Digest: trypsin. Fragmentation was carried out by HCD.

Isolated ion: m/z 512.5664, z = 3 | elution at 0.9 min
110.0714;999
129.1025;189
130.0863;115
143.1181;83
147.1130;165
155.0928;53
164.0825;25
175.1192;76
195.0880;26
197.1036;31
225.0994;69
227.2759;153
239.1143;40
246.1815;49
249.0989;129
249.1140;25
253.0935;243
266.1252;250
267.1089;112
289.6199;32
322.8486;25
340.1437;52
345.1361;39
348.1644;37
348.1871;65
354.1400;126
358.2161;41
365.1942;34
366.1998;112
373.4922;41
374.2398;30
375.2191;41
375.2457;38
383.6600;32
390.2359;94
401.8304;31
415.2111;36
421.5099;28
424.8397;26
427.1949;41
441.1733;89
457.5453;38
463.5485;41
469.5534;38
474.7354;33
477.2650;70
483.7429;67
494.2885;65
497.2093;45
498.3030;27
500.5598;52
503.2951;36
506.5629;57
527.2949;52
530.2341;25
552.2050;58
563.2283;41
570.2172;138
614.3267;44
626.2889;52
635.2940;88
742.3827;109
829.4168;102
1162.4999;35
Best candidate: [+42.0106]-SHSTDHSGASHGSVK
Match confidence: very strong
Alternative assignments: none close
Modified residues: acetylation on the N-terminus; Calculated mass: 1534.6760 Da; Precursor error: +0.9 ppm; Matched intensity: 65%; Stretches of unproven order: T4-D5, G8-A9, G12-S13
Peak annotations: {"immonium H": 110.0714, "y(1)-H2O": 129.1025, "y(1)-NH3": 130.0863, "y(1)": 147.1130, "internal-HG": 195.0880, "internal-HS-CO": 197.1036, "internal-HS": 225.0994, "a(2)": 239.1143, "y(2)": 246.1815, "b(2)-H2O": 249.0989, "internal-DH": 253.0935, "b(2)": 267.1089, "b(6)-H2O 2+": 345.1361, "b(3)": 354.1400, "y(4)": 390.2359, "y(9) 2+": 415.2111, "internal-HSTD": 441.1733, "y(14) 3+": 469.5534, "y(10)-H2O 2+": 474.7354, "y(10) 2+": 483.7429, "prec-H2O 3+": 506.5629, "y(5)": 527.2949, "b(5)-H2O": 552.2050, "b(5)": 570.2172, "y(6)": 614.3267, "y(13)-H2O 2+": 626.2889, "y(13) 2+": 635.2940, "y(8)": 742.3827, "y(9)": 829.4168}